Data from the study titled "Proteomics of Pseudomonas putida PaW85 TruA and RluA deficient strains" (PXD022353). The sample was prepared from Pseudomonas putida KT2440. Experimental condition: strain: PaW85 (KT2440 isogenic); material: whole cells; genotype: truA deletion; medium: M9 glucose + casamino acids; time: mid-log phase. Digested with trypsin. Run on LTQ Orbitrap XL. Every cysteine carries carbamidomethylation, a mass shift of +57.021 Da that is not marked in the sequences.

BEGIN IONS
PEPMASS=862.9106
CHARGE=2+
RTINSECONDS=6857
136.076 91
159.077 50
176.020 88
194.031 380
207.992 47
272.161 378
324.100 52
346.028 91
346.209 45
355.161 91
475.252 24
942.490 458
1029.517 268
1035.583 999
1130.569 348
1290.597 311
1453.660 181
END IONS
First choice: SAIYCTSPEQLEQAK
P(correct): 98%
Modifications: only the fixed ones
Chemical formula: C73H117N19O27S
Monoisotopic mass: 1723.8087 Da
Mass error: -1.2 ppm
Backbone bonds with an ion: 8 of 14
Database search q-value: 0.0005
From protein: Peptide methionine sulfoxide reductase MsrA (msrA, Q88QZ8)
Protein positions: 145-159
Measured neutral mass: 1723.807 Da
Order not fixed by the main ion series: S1-A2, P8-L11, Q13-K15
Assigned peaks: imm(Y) at 136.076, b2 at 159.077, b3 at 272.161, int(YC) at 324.100, y3 at 346.209, int(PEQ) at 355.161, y4 at 475.252, y8 at 942.490, y9 at 1029.517, y10 at 1130.569, y11 at 1290.597, y12 at 1453.660